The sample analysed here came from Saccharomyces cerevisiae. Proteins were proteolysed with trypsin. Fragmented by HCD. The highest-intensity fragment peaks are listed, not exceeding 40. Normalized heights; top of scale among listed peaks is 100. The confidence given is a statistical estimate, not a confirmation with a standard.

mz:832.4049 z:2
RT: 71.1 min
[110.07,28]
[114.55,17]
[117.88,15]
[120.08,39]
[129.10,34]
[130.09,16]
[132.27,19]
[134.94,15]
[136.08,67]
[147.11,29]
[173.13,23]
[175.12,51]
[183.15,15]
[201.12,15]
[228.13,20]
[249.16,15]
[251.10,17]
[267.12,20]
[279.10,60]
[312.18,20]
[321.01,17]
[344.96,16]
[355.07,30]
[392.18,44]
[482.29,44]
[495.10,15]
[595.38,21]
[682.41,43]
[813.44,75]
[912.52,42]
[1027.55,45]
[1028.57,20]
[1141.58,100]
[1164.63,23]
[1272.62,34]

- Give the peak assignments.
  imm. H at 110.07 | imm. Y at 136.08 | internal-SL-CO at 173.13 | y1+ at 175.12 | internal-SL at 201.12 | a2+ at 251.10 | b2+ at 279.10 | y2+ at 312.18 | b3+ at 392.18 | y4+ at 482.29 | y5+ at 595.38 | y6+ at 682.41 | y7+ at 813.44 | y8+ at 912.52 | y9+ at 1027.55 | y10+ at 1141.58 | y11+ at 1272.62

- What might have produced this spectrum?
  - YDLMNDVMSLGIHR: firm

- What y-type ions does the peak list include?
  y1, y2, y4, y5, y6, y7, y8, y9, y10 and y11.

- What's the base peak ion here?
  The signal at m/z 1141.58 is annotated y10+: the last 10 residues (NDVMSLGIHR), charge 1+.